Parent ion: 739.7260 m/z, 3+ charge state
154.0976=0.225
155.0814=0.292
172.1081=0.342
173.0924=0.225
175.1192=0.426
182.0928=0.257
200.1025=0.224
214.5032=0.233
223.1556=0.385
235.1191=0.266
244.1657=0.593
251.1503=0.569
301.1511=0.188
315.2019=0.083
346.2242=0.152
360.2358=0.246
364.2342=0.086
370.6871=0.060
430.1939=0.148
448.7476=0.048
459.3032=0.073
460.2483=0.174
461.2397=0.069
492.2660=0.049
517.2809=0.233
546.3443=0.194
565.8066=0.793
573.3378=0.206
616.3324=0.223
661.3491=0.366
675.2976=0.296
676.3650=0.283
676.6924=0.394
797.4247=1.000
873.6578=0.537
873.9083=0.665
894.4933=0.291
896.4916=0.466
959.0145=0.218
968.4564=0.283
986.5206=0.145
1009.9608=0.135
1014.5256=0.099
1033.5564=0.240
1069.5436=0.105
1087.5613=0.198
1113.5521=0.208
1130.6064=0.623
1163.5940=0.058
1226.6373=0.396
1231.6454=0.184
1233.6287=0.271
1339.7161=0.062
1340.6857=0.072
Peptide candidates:
* TAQEKDSLITPHVSHLSTPR - 99%
Elemental formula: C95H157N29O32; Cleavages seen: 11 of 19; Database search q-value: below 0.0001; From protein: E3 SUMO-protein ligase RanBP2 (Ranbp2, Q9ERU9); Position in protein: 2278-2297; Observed mass: 2216.156 Da; Order not fixed by the main ion series: T1-A2, K5-I9, S14-H15, S17-P19
Explained peaks:
154.0976=0.225 (unknown)
155.0814=0.292 (b2-H2O)
172.1081=0.342 (AQ-CO internal)
173.0924=0.225 (b2)
175.1192=0.426 (y1)
182.0928=0.257 (unknown)
200.1025=0.224 (AQ internal)
214.5032=0.233 (unknown)
223.1556=0.385 (unknown)
235.1191=0.266 (PH internal)
244.1657=0.593 (unknown)
251.1503=0.569 (unknown)
301.1511=0.188 (b3)
315.2019=0.083 (unknown)
346.2242=0.152 (unknown)
360.2358=0.246 (unknown)
364.2342=0.086 (unknown)
370.6871=0.060 (unknown)
430.1939=0.148 (b4)
448.7476=0.048 (y8(2+))
459.3032=0.073 (unknown)
460.2483=0.174 (y4)
461.2397=0.069 (unknown)
492.2660=0.049 (unknown)
517.2809=0.233 (y9(2+))
546.3443=0.194 (unknown)
565.8066=0.793 (y10(2+))
573.3378=0.206 (y5)
616.3324=0.223 (y11(2+))
661.3491=0.366 (b12(2+))
675.2976=0.296 (unknown)
676.3650=0.283 (unknown)
676.6924=0.394 (unknown)
797.4247=1.000 (y7)
873.6578=0.537 (unknown)
873.9083=0.665 (unknown)
894.4933=0.291 (y16(2+))
896.4916=0.466 (y8)
959.0145=0.218 (y17(2+))
968.4564=0.283 (unknown)
986.5206=0.145 (b9)
1009.9608=0.135 (unknown)
1014.5256=0.099 (y18-NH3(2+))
1033.5564=0.240 (y9)
1069.5436=0.105 (b10-H2O)
1087.5613=0.198 (b10)
1113.5521=0.208 (unknown)
1130.6064=0.623 (y10)
1163.5940=0.058 (unknown)
1226.6373=0.396 (unknown)
1231.6454=0.184 (y11)
1233.6287=0.271 (unknown)
1339.7161=0.062 (unknown)
1340.6857=0.072 (unknown)
Further peaks fit a co-eluting peptide: HLLNQAVGEEAAPK [z=2] - 244.1657 y2, 251.1503 b2, 315.2019 y3, 364.2342 b3, 1113.5521 y11, 1226.6373 y12, 1233.6287 b12, 1339.7161 y13

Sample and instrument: The sample was taken from Mus musculus. The sample: material: nuclear extract; extract: GFP-trap immunoprecipitate. Enzyme: trypsin. Instrument: Q Exactive HF-X; fragmentation: HCD.